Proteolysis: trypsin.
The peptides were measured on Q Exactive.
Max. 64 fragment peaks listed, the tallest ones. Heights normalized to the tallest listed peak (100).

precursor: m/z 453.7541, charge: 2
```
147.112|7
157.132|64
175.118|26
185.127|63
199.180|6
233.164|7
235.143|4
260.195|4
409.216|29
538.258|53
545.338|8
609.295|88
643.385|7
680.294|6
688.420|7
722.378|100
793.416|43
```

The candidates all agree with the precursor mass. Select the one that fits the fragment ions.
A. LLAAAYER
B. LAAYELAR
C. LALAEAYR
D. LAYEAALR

The peptide is LALAEAYR (C). Matched b and y ions stand at 4 for A, 4 for B, 7 for C and 4 for D.

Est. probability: 0.99
Peaks accounted for:
722.378 → y6
609.295 → y5
157.132 → a2
185.127 → b2
538.258 → y4
793.416 → y7
409.216 → y3
175.118 → y1